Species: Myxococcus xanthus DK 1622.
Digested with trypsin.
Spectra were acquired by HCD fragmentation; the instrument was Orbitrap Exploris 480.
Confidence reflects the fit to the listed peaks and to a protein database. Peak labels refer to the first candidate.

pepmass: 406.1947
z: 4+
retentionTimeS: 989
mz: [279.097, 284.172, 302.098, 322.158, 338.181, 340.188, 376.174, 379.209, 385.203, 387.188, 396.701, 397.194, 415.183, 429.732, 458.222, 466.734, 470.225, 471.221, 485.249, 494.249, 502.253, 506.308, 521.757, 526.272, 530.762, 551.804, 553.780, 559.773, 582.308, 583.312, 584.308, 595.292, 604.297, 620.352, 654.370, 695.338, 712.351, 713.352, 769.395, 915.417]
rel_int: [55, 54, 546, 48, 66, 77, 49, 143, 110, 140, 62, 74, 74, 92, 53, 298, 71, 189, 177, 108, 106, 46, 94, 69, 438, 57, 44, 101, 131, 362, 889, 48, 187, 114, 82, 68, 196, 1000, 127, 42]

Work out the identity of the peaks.
y2 (284.172), y4 (526.272), y5 (654.370), y6 (769.395), y6^2 (385.203), y7^2 (466.734), y8^2 (502.253), y9^2 (530.762), y10^2 (604.297), b3 (302.098), b4 (415.183), y7-17^2 (458.222), y9-18^2 (521.757), y10-18^2 (595.292), a4 (387.188)

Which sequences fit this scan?
ADDLFGAYDKNQHK, probability 99%

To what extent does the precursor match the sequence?
Referenced to the computed m/z of 406.1956, the error is -2.2 ppm.

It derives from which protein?
DUF1521 domain-containing protein (MXAN_2458, Q1D9J5), residues 340 to 353.

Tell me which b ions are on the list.
b3 and b4.

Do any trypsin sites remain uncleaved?
Missed after K10; count 1.